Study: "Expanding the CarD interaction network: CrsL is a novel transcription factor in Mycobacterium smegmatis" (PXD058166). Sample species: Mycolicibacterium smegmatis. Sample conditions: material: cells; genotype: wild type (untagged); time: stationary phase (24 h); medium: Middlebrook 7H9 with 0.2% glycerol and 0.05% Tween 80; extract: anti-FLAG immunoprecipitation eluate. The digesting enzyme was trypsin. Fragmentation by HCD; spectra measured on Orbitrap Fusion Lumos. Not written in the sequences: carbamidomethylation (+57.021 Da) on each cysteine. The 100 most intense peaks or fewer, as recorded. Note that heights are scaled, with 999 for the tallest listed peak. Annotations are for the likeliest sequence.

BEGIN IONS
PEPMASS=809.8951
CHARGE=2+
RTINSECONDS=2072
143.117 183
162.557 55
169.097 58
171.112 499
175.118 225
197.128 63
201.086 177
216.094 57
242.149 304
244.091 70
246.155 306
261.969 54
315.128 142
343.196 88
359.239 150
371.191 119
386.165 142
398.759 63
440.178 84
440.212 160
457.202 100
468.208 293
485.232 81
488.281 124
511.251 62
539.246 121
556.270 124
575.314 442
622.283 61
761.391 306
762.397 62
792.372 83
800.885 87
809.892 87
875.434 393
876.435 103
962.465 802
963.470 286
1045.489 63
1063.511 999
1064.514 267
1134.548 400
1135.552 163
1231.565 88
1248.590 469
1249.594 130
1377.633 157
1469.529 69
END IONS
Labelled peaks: 143.117 a2; 171.112 b2; 175.118 y1; 201.086 internal AE; 242.149 b3; 244.091 internal EN; 246.155 y2; 315.128 internal AEN; 343.196 a4; 359.239 y3; 371.191 b4; 386.165 internal AAEN; 468.208 b5-17; 485.232 b5; 488.281 y4; 539.246 b6-17; 556.270 b6; 575.314 y5; 761.391 y6; 762.397 y6+i; 800.885 precursor-18^2; 809.892 precursor^2; 875.434 y7; 876.435 y7+i; 962.465 y8; 963.470 y8+i; 1063.511 y9; 1064.514 y9+i; 1134.548 y10; 1135.552 y10+i; 1231.565 y11-17; 1248.590 y11; 1249.594 y11+i; 1377.633 y12
First choice: VAAENATSNWSEIAR (prob. 0.99)
Modified residues: none
Chemical formula: C68H107N21O25
Theoretical neutral mass: 1617.7747 Da
Share of listed intensity explained: 89%
Backbone bonds with an ion: 13 of 14
Order not shown by the fragments: V1-A2